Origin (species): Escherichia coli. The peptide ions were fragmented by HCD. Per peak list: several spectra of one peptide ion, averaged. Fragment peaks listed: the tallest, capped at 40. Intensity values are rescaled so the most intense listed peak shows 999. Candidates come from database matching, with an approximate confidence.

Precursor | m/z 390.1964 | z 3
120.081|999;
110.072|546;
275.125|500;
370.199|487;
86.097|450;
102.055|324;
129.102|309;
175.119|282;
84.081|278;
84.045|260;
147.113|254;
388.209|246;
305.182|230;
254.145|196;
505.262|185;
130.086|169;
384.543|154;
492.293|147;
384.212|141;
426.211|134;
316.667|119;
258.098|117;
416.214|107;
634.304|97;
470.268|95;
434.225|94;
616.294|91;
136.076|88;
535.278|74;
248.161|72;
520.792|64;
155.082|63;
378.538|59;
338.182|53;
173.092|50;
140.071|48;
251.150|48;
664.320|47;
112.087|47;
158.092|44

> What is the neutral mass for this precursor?
(m/z − 1.00728) × 3 = 1167.567 Da.

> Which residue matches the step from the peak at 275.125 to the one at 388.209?
That is a gap of 113.084, so it matches leucine or isoleucine (L/I) (residue mass 113.084).

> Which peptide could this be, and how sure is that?
  HHLFEAEGTK: 99%

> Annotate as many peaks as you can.
m/z 84.05: Imm-E-H2O
m/z 84.08: Imm-K-NH3
m/z 86.10: Imm-L/I
m/z 102.06: Imm-E
m/z 110.07: Imm-H
m/z 120.08: Imm-F
m/z 129.10: y1-H2O+
m/z 130.09: y1-NH3+
m/z 147.11: y1+
m/z 248.16: y2+
m/z 251.15: internal HL
m/z 275.13: b2+
m/z 305.18: y3+
m/z 370.20: b3-H2O+
m/z 388.21: b3+
m/z 416.21: y4-H2O+
m/z 434.23: y4+
m/z 505.26: y5+
m/z 535.28: b4+
m/z 616.29: y6-H2O+
m/z 634.30: y6+
m/z 664.32: b5+

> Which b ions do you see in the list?
b2, b3, b4 and b5.